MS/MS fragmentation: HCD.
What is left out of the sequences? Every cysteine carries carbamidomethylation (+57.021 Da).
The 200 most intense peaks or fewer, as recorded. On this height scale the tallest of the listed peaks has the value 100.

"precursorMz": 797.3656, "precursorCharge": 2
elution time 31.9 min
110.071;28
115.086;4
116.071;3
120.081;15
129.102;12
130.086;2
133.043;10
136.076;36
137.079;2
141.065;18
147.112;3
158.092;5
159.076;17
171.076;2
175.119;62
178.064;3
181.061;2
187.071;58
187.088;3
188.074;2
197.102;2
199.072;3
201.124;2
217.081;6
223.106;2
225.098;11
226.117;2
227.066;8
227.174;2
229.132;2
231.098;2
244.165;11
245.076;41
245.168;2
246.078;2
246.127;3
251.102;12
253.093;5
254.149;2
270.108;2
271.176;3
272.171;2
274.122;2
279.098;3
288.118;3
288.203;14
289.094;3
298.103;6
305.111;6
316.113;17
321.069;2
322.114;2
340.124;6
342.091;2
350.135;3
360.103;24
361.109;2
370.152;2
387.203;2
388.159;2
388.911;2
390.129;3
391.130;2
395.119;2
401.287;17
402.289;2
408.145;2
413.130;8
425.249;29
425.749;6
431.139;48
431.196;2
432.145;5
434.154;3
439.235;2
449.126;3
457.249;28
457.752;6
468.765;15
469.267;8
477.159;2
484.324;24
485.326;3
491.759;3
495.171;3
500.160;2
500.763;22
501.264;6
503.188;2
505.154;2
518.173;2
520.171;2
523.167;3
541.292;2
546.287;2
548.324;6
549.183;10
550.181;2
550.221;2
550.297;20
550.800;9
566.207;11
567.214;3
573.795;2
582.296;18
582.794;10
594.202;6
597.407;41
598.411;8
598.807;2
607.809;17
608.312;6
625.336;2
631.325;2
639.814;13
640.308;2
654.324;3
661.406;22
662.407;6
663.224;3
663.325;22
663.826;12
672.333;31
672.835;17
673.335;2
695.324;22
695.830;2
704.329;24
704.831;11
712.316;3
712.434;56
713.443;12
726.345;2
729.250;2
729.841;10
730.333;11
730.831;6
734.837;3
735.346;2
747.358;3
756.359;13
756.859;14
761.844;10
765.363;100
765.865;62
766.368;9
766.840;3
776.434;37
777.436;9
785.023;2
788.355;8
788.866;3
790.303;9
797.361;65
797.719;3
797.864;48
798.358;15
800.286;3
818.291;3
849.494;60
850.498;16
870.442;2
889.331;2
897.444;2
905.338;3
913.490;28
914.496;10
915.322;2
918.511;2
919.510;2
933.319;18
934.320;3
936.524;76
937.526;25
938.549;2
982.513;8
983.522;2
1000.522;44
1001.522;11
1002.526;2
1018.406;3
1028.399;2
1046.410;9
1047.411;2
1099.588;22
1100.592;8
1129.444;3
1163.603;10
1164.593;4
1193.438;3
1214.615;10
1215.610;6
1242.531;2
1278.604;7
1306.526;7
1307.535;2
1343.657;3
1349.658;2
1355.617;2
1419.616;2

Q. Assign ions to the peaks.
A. 110.071 immonium H, 136.076 immonium Y, 137.079 immonium Y iso1, 158.092 y1-NH3, 159.076 a2, 175.119 y1, 187.071 b2, 188.074 b2 iso1, 197.102 int(SH-CO), 217.081 int(DE-CO), 223.106 int(YS-CO), 225.098 int(SH), 227.066 int(DE-H2O), 227.174 int(LL), 245.076 int(DE), 246.078 int(DE) iso1, 251.102 int(YS), 253.093 int(HD), 271.176 y2-NH3, 279.098 int(DY), 288.118 a3, 288.203 y2, 298.103 b3-H2O, 316.113 b3, 322.114 int(SHD-H2O), 340.124 int(SHD), 342.091 int(DED-H2O), 360.103 int(DED), 361.109 int(DED) iso1, 370.152 int(YSH-H2O), 388.159 int(YSH), 401.287 y3, 402.289 y3 iso1, 413.130 b4-H2O, 425.249 y7-CH4SO++, 425.749 y7-CH4SO++ iso1, 431.139 b4, 432.145 b4 iso1, 457.249 y7++, 457.752 y7++ iso1, 468.765 y8-CH4SO++, 469.267 y8-CH4SO++ iso1, 484.324 y4-CH4SO, 485.326 y4-CH4SO iso1, 491.759 y8-H2O++, 495.171 int(EDYS), 500.763 y8++, 501.264 y8++ iso1, 503.188 int(DYSH), 523.167 int(DEDY), 548.324 y4, 550.297 y9-CH4SO++, 550.800 y9-CH4SO++ iso1, 566.207 a5, 567.214 a5 iso1, 582.296 y9++, 582.794 y9++ iso1, 594.202 b5, 597.407 y5-CH4SO, 598.411 y5-CH4SO iso1, 607.809 y10-CH4SO++, 608.312 y10-CH4SO++ iso1, 639.814 y10++, 661.406 y5, 662.407 y5 iso1, 663.224 b6-H2O, 672.333 y11-CH4SO++, 672.835 y11-CH4SO++ iso1, 673.335 y11-CH4SO++ iso2, 695.324 y11-H2O++, 695.830 y11-H2O++ iso1, 704.329 y11++, 704.831 y11++ iso1, 712.434 y6-CH4SO, 713.443 y6-CH4SO iso1, 729.841 y12-CH4SO++, 761.844 y12++, 765.363 prec-CH4SO++, 765.865 prec-CH4SO++ iso1, 766.368 prec-CH4SO++ iso2, 776.434 y6, 777.436 y6 iso1, 788.355 prec-H2O++, 790.303 a7, 797.361 prec++, 797.864 prec++ iso1, 798.358 prec++ iso2, 800.286 b7-H2O, 818.291 b7, 849.494 y7-CH4SO, 850.498 y7-CH4SO iso1, 913.490 y7, 914.496 y7 iso1, 933.319 b8, 934.320 b8 iso1, 936.524 y8-CH4SO, 937.526 y8-CH4SO iso1, 982.513 y8-H2O, 983.522 y8-H2O iso1, 1000.522 y8, 1001.522 y8 iso1, 1002.526 y8 iso2, 1018.406 a9, 1028.399 b9-H2O, 1046.410 b9, 1047.411 b9 iso1, 1099.588 y9-CH4SO, 1100.592 y9-CH4SO iso1, 1129.444 b10-CH4SO, 1193.438 b10, 1214.615 y10-CH4SO, 1215.610 y10-CH4SO iso1, 1242.531 b11-CH4SO, 1278.604 y10, 1306.526 b11, 1307.535 b11 iso1, 1343.657 y11-CH4SO, 1355.617 b12-CH4SO, 1419.616 b12

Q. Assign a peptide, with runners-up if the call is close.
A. {"ADEDYSHDLM[+15.9949]LLR": 0.99}

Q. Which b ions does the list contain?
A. b2, b3, b4, b5, b7, b8, b9, b10, b11 and b12.

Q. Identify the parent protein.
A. Kallikrein-1 (KLK1, P06870), residues 113 to 125.

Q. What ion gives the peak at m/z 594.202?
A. The identity of the m/z 594.202 peak is b5: the first 5 residues (ADEDY), charge 1+.

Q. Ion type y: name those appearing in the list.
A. y1, y2, y3, y4, y5, y6, y7, y8, y9, y10, y11 and y12.